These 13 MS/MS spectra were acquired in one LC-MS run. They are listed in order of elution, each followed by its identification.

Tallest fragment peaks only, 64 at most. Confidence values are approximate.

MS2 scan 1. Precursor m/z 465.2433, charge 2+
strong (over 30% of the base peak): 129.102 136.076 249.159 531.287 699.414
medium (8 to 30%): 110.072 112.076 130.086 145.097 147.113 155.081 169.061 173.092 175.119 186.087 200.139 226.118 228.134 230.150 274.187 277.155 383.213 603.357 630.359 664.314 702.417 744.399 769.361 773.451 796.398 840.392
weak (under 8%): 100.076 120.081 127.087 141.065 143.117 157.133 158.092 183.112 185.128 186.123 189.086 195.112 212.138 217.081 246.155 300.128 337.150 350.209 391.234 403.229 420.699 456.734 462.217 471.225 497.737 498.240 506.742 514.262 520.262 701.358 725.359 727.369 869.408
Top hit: ANNVQEVR, confident
Chemical formula: C37H64N14O14
Precursor mass error: -0.6 ppm
Assignments: 158.092 is a2 | 169.061 is b2-NH3 | 175.119 is y1 | 186.087 is b2 | 274.187 is y2 | 300.128 is b3 | 403.229 is y3 | 456.734 is prec-NH3++ | 514.262 is y4-NH3 | 531.287 is y4 | 630.359 is y5 | 727.369 is y6-NH3 | 744.399 is y6

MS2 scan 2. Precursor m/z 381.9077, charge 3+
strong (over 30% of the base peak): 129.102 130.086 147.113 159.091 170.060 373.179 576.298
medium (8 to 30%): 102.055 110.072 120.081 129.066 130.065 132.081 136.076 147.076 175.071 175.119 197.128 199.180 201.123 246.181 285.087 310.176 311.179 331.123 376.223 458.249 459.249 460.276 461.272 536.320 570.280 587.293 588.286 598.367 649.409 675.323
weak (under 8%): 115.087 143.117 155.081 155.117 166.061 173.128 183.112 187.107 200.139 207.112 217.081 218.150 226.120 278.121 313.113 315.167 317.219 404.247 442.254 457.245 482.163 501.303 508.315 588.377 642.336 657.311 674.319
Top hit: KAATALKDVVK, confident
Chemical formula: C51H94N14O15
Precursor mass error: -0.9 ppm
Assignments: 129.102 is y1-H2O | 130.086 is y1-NH3 | 147.113 is y1 | 173.128 is y3++ | 183.112 is b2-NH3 | 200.139 is b2 | 246.181 is y2 | 460.276 is y4 | 508.315 is y10++ | 588.377 is y5

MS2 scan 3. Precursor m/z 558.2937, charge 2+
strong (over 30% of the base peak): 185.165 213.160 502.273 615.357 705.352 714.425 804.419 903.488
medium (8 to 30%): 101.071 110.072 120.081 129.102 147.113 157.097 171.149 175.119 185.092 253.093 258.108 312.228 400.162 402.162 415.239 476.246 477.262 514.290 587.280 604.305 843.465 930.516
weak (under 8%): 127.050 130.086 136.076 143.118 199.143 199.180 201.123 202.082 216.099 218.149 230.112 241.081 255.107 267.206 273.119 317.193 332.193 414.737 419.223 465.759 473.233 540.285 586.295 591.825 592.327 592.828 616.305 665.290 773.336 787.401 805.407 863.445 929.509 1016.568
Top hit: GSQEVLGQAAR, confident
Chemical formula: C45H78N16O17
Precursor mass error: -0.2 ppm
Assignments: 101.071 is Q immonium | 127.050 is b2-H2O | 175.119 is y1 | 255.107 is b3-H2O | 273.119 is b3 | 317.193 is y3 | 402.162 is b4 | 477.262 is y9-H2O++ | 502.273 is y5 | 615.357 is y6 | 714.425 is y7 | 843.465 is y8
Likely co-fragmented peptide: VLVVTQGSNAK [z=2] - 147.113 is y1 | 213.160 is b2 | 218.149 is y2 | 312.228 is b3 | 332.193 is y3 | 419.223 is y4 | 476.246 is y5 | 604.305 is y6 | 705.352 is y7 | 804.419 is y8 | 903.488 is y9 | 1016.568 is y10

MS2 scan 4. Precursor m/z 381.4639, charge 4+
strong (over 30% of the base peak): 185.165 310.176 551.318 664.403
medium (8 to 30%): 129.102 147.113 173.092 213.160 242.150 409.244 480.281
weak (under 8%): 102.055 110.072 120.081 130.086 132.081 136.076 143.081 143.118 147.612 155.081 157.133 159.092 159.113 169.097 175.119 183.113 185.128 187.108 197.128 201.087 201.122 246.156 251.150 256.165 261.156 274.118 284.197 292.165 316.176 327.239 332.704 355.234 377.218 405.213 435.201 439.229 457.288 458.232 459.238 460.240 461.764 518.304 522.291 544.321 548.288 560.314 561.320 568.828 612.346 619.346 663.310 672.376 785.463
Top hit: AEVSTIHLQSPGRK, fairly confident
Chemical formula: C65H111N21O21
Precursor mass error: +0.1 ppm
Assignments: 102.055 is E immonium | 110.072 is H immonium | 129.102 is y1-H2O | 130.086 is y1-NH3 | 147.113 is y1 | 173.092 is a2 | 201.087 is b2 | 457.288 is y4 | 461.764 is y8++ | 518.304 is y9++ | 544.321 is y5 | 560.314 is y10-NH3++ | 568.828 is y10++ | 612.346 is y11++ | 672.376 is y6 | 785.463 is y7
Likely co-fragmented peptide: VLAAVYK [z=2] - 213.160 is b2 | 284.197 is b3 | 310.176 is y2 | 355.234 is b4 | 409.244 is y3 | 480.281 is y4 | 551.318 is y5 | 664.403 is y6

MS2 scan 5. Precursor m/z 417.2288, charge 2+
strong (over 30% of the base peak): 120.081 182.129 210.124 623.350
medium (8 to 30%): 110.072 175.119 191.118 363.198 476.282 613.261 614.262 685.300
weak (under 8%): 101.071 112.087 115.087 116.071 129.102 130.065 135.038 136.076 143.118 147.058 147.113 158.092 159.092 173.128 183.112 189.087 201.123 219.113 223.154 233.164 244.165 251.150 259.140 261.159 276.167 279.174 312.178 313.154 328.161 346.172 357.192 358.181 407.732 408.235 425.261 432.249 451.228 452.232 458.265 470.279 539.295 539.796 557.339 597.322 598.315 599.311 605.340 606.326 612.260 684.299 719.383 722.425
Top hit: [Gln->pyro-Glu]-QVFLSTR, confident
Chemical formula: C38H60N10O11
Precursor mass error: -1.5 ppm
Assignments: 101.071 is Q immonium | 112.087 is R-NH3 immonium | 120.081 is F immonium | 158.092 is y1-NH3 | 173.128 is internal-LS-CO | 175.119 is y1 | 183.112 is a2 | 189.087 is internal-ST | 201.123 is internal-LS | 233.164 is internal-FL-CO | 259.140 is y2-NH3 | 261.159 is internal-FL | 276.167 is y2 | 312.178 is y5++ | 346.172 is y3-NH3 | 363.198 is y3 | 476.282 is y4 | 605.340 is y5-H2O | 606.326 is y5-NH3 | 623.350 is y5 | 722.425 is y6

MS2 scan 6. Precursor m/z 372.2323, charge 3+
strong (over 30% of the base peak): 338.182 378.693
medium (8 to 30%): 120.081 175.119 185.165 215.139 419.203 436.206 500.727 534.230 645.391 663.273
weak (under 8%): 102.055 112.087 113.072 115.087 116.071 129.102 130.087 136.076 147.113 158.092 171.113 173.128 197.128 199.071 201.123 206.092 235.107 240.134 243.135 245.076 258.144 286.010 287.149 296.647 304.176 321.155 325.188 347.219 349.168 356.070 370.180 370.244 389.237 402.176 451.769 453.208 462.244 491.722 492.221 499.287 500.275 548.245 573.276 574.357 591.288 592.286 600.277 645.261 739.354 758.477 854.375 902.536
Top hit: VLGSIAGKLEK, fairly confident
Chemical formula: C50H91N13O15
Precursor mass error: -0.6 ppm
Assignments: 102.055 is E immonium | 129.102 is y1-H2O | 130.087 is y1-NH3 | 147.113 is y1 | 185.165 is a2 | 258.144 is y2-H2O | 389.237 is y3 | 451.769 is y9++ | 574.357 is y5 | 645.391 is y6 | 758.477 is y7 | 902.536 is y9

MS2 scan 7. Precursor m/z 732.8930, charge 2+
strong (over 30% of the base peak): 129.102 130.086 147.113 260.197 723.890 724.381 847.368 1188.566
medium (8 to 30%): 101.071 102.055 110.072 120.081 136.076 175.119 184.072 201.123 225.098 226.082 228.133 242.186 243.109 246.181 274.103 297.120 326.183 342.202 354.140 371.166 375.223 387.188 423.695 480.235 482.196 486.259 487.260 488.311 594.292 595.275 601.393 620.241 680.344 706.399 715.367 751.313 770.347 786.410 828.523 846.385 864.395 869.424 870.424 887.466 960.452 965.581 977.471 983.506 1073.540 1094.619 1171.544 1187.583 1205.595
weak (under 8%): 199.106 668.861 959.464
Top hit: QNQEHNILLDIK, confident
Chemical formula: C63H105N19O21
Precursor mass error: -1.2 ppm
Assignments: 101.071 is a1 | 102.055 is E immonium | 110.072 is H immonium | 129.102 is y1-H2O | 130.086 is y1-NH3 | 147.113 is y1 | 225.098 is b2-H2O | 226.082 is b2-NH3 | 228.133 is internal-NI | 242.186 is y2-H2O | 243.109 is b2 | 260.197 is y2 | 342.202 is internal-LLD | 354.140 is b3-NH3 | 371.166 is b3 | 375.223 is y3 | 423.695 is b7-H2O++ | 480.235 is b8-H2O++ | 482.196 is b4-H2O | 488.311 is y4 | 594.292 is b10-H2O++ | 601.393 is y5 | 620.241 is b5-NH3 | 668.861 is y11++ | 723.890 is prec-H2O++ | 724.381 is prec-NH3++ | 751.313 is b6 | 828.523 is y7 | 846.385 is b7-H2O | 847.368 is b7-NH3 | 864.395 is b7 | 959.464 is b8-H2O | 960.452 is b8-NH3 | 965.581 is y8 | 977.471 is b8 | 1073.540 is b9-NH3 | 1094.619 is y9 | 1187.583 is b10-H2O | 1188.566 is b10-NH3 | 1205.595 is b10

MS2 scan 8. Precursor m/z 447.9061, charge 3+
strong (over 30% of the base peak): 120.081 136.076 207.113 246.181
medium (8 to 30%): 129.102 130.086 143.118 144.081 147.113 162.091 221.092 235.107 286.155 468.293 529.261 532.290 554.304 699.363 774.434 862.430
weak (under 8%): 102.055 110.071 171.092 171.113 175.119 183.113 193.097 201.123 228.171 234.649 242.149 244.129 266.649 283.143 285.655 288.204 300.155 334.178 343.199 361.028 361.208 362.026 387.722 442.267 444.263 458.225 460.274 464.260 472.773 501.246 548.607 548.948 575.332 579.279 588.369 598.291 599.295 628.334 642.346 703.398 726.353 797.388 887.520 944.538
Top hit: SFYGIADKVDVK, confident
Chemical formula: C62H96N14O19
Precursor mass error: -0.9 ppm
Assignments: 120.081 is F immonium | 129.102 is y1-H2O | 130.086 is y1-NH3 | 136.076 is Y immonium | 143.118 is internal-GI-CO | 147.113 is y1 | 171.113 is internal-GI | 193.097 is internal-YG-CO | 207.113 is a2 | 221.092 is internal-YG | 228.171 is y2-H2O | 235.107 is b2 | 242.149 is internal-GIA | 244.129 is internal-DK | 246.181 is y2 | 300.155 is internal-IAD | 334.178 is internal-YGI | 343.199 is y3-H2O | 361.208 is y3 | 387.722 is y7++ | 442.267 is y4-H2O | 444.263 is y8++ | 458.225 is internal-DKVD | 460.274 is y4 | 464.260 is y9-NH3++ | 472.773 is y9++ | 554.304 is y10++ | 588.369 is y5 | 703.398 is y6 | 774.434 is y7 | 887.520 is y8 | 944.538 is y9

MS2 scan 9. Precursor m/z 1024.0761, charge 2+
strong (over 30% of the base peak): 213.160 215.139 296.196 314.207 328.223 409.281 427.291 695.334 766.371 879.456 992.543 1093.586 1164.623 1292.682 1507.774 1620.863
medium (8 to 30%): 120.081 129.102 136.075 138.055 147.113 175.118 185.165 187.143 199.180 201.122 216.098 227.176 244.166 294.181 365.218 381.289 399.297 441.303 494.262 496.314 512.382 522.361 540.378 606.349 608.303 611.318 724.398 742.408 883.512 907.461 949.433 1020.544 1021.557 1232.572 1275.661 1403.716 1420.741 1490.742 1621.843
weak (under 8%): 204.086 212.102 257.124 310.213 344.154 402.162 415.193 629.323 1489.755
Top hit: LVTLISQQATLLASNEAFK, confident
Chemical formula: C92H155N23O29
Precursor mass error: +0.8 ppm
Assignments: 120.081 is F immonium | 129.102 is y1-H2O | 147.113 is y1 | 185.165 is a2 | 187.143 is internal-TL-CO | 199.180 is internal-LI-CO | 201.122 is internal-VT | 213.160 is b2 | 215.139 is internal-TL | 216.098 is internal-SQ | 227.176 is internal-LI | 257.124 is internal-QQ | 294.181 is y2 | 296.196 is b3-H2O | 310.213 is internal-TLI-H2O | 314.207 is b3 | 328.223 is internal-TLI | 344.154 is internal-SQQ | 365.218 is y3 | 399.297 is a4 | 402.162 is internal-ASNE | 409.281 is b4-H2O | 415.193 is internal-SQQA | 427.291 is b4 | 494.262 is y4 | 512.382 is a5 | 522.361 is b5-H2O | 540.378 is b5 | 608.303 is y5 | 695.334 is y6 | 766.371 is y7 | 879.456 is y8 | 992.543 is y9 | 1093.586 is y10 | 1164.623 is y11 | 1275.661 is y12-NH3 | 1292.682 is y12 | 1403.716 is y13-NH3 | 1420.741 is y13 | 1489.755 is y14-H2O | 1490.742 is y14-NH3 | 1507.774 is y14 | 1620.863 is y15

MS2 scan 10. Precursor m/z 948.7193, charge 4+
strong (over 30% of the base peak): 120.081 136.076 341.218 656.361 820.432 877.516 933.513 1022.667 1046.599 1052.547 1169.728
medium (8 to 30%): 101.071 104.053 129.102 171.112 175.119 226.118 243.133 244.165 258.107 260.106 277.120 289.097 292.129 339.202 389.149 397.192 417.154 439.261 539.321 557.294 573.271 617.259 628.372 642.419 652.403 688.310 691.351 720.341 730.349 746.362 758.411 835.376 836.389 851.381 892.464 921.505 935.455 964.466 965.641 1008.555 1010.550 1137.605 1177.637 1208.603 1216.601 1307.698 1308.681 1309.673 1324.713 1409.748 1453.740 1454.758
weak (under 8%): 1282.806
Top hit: KAEEVVPPAMYQFSQYVC[Carbamidomethyl]QQTGLEMPQLPTPPK, fairly confident
Chemical formula: C170H263N41O51S3
Precursor mass error: +1.9 ppm
Assignments: 101.071 is Q immonium | 104.053 is M immonium | 120.081 is F immonium | 129.102 is y1-H2O | 136.076 is Y immonium | 171.112 is y3++ | 226.118 is internal-PQ | 243.133 is internal-LE | 244.165 is y2 | 260.106 is internal-VC[Carbamidomethyl] | 289.097 is internal-C[Carbamidomethyl]Q | 292.129 is internal-YQ | 339.202 is internal-PQL | 341.218 is y3 | 397.192 is internal-PPAM | 417.154 is internal-C[Carbamidomethyl]QQ | 439.261 is y8++ | 539.321 is y5 | 557.294 is b5 | 652.403 is y6 | 656.361 is b6 | 688.310 is internal-PPAMYQ | 877.516 is y8 | 921.505 is b9 | 1008.555 is y9 | 1052.547 is b10 | 1137.605 is y10 | 1307.698 is y12

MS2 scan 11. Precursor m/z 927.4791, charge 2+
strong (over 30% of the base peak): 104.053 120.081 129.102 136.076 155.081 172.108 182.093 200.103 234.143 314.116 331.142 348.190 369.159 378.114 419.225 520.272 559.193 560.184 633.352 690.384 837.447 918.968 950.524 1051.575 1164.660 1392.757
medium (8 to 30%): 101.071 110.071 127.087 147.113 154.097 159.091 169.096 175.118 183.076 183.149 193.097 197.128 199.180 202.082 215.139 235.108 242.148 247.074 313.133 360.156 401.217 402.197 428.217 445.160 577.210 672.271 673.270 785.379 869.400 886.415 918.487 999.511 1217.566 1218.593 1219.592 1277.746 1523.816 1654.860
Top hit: QAMMDIITLFGLTANSK, confident
Chemical formula: C81H136N20O25S2
Precursor mass error: +0.5 ppm
Assignments: 101.071 is a1 | 104.053 is M immonium | 120.081 is F immonium | 129.102 is y1-H2O | 147.113 is y1 | 172.108 is a2 | 182.093 is b2-H2O | 183.076 is b2-NH3 | 197.128 is internal-IT-H2O | 200.103 is b2 | 202.082 is internal-NS | 215.139 is internal-IT | 234.143 is y2 | 247.074 is internal-MD | 313.133 is b3-H2O | 314.116 is b3-NH3 | 331.142 is b3 | 348.190 is y3 | 360.156 is internal-MDI | 378.114 is internal-MMD | 401.217 is y4-H2O | 402.197 is y4-NH3 | 419.225 is y4 | 445.160 is b4-NH3 | 520.272 is y5 | 559.193 is b5-H2O | 560.184 is b5-NH3 | 577.210 is b5 | 633.352 is y6 | 673.270 is b6-NH3 | 690.384 is y7 | 785.379 is b7-H2O | 837.447 is y8 | 886.415 is b8-H2O | 918.968 is prec-NH3++ | 950.524 is y9 | 999.511 is b9-H2O | 1051.575 is y10 | 1164.660 is y11 | 1277.746 is y12 | 1392.757 is y13 | 1523.816 is y14 | 1654.860 is y15

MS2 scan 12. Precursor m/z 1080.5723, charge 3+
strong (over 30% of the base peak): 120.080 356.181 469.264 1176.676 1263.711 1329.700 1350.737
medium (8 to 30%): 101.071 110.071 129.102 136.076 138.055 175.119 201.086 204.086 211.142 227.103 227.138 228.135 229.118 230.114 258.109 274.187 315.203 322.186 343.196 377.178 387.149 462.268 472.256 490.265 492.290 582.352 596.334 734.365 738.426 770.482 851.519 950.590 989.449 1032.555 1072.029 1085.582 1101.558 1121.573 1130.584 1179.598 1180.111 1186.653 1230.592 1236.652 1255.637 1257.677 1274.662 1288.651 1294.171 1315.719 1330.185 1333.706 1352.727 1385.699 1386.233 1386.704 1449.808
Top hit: TAGLFPSLAQVTFQEEAVSSPEVIFVAVFR, confident
Chemical formula: C151H231N35O44
Precursor mass error: +1.1 ppm
Assignments: 101.071 is Q immonium | 120.080 is F immonium | 175.119 is y1 | 201.086 is internal-EA | 227.103 is internal-PE | 228.135 is internal-QV | 229.118 is internal-EV | 230.114 is b3 | 258.109 is internal-QE | 315.203 is a4 | 322.186 is y2 | 343.196 is b4 | 387.149 is internal-QEE | 462.268 is a5 | 472.256 is b5-H2O | 490.265 is b5 | 492.290 is y4 | 738.426 is y6 | 851.519 is y7 | 950.590 is y8 | 1085.582 is b11 | 1176.676 is y10 | 1186.653 is b12 | 1263.711 is y11 | 1274.662 is y23-H2O++ | 1315.719 is b13-H2O | 1333.706 is b13 | 1350.737 is y12 | 1449.808 is y13

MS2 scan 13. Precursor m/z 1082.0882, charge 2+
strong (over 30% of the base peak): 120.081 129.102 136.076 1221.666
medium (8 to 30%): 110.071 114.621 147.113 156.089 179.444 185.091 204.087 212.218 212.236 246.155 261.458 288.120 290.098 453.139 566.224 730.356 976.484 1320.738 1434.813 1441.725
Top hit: SSDVLDILVPILYFLNDAR, fairly confident
Chemical formula: C100H159N23O30
Precursor mass error: -0.2 ppm
Assignments: 120.081 is F immonium | 136.076 is Y immonium | 246.155 is y2 | 290.098 is b3 | 730.356 is b7 | 1221.666 is y10 | 1320.738 is y11

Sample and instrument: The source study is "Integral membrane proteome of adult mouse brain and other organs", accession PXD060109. The sample was sourced from Mus musculus. Enzyme: trypsin.